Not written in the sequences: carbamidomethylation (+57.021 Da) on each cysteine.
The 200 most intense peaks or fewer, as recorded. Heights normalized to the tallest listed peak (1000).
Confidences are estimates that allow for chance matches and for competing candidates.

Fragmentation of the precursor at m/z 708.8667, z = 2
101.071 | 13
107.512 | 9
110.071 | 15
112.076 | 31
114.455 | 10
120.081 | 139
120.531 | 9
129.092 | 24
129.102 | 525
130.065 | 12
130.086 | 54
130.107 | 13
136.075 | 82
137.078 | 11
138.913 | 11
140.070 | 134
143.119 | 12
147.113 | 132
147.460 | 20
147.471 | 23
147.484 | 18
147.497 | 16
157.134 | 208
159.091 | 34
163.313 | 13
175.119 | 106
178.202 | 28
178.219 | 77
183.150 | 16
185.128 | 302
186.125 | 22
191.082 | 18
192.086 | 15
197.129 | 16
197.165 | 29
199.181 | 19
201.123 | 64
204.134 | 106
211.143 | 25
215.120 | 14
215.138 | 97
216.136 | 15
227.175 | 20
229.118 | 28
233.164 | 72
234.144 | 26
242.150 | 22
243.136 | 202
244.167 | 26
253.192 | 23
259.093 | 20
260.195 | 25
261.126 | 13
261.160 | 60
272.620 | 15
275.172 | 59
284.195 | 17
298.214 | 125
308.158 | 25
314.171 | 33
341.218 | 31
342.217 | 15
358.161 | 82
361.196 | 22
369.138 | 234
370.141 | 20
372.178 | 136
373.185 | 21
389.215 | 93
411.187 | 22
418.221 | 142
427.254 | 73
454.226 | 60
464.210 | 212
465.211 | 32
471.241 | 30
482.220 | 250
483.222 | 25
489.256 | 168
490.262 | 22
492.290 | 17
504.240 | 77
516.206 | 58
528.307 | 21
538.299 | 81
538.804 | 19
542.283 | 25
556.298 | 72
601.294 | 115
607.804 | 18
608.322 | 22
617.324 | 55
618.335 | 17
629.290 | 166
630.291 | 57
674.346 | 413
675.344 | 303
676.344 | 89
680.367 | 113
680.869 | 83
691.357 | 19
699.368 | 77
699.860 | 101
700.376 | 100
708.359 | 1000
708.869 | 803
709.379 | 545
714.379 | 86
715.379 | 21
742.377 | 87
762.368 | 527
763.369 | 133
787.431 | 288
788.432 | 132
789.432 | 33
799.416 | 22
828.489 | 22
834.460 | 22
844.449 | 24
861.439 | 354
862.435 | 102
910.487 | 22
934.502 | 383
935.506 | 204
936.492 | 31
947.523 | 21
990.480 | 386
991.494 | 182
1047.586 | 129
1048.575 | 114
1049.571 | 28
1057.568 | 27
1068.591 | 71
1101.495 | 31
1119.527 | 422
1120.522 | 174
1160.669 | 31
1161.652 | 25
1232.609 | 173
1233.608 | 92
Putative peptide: ALLEEVSWAGWR
Conf.: 99%
Elemental formula: C66H97N17O18
Calculated mass: 1415.7197 Da
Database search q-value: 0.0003
Precursor neutral mass: 1415.719 Da
Order not fixed by the main ion series: A1-L2, S7-W8
Interpreted peaks:
- a2, 157.134
- imm W, 159.091
- y1, 175.119
- b2, 185.128
- b3, 298.214
- internal EEV, 358.161
- y2, 361.196
- internal LEE, 372.178
- internal VSW, 373.185
- y3, 418.221
- b4, 427.254
- y4-H2O, 471.241
- y4, 489.256
- y4 isotope, 490.262
- a5, 528.307
- b5, 556.298
- y10-H2O²⁺, 607.804
- parent-H2O²⁺, 699.860
- parent²⁺, 708.869
- parent²⁺ isotope, 709.379
- y6, 762.368
- y6 isotope, 763.369
- y7, 861.439
- y7 isotope, 862.435
- y8, 990.480
- y8 isotope, 991.494
- y9-H2O, 1101.495
- y9, 1119.527
- y9 isotope, 1120.522
- y10, 1232.609
- y10 isotope, 1233.608

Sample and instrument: Recorded for this sample: run type: standard; material: synthetic tryptic peptide pool. The peptide ions were fragmented by HCD; the mass spectrometer was Orbitrap Fusion ETD. No biological sample was used; the peptides were synthesised.